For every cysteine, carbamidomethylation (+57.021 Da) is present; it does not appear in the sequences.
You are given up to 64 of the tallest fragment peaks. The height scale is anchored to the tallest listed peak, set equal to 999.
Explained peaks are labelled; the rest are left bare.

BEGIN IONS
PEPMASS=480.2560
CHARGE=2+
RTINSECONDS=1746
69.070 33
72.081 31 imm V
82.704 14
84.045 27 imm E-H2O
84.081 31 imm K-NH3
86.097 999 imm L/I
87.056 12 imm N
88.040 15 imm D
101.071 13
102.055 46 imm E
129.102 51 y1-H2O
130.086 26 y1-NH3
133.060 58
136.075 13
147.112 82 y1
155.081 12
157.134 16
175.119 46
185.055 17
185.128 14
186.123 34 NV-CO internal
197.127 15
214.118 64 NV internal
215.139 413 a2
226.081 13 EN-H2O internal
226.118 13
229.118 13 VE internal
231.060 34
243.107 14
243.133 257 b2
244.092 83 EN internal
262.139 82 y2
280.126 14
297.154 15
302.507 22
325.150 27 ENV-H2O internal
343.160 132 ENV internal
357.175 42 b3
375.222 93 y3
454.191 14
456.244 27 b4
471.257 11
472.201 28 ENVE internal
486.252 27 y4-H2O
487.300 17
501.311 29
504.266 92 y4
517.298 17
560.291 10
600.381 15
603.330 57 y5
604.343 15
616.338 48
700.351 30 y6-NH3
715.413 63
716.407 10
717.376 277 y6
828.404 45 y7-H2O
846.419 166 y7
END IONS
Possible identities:
* IENVEIDK (confidence 99%)
Explained intensity: 84%; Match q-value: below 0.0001; Neutral mass: 958.497 Da

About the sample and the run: The sample comes from Nasonia vitripennis. The protease used was trypsin. Instrument | Q Exactive HF.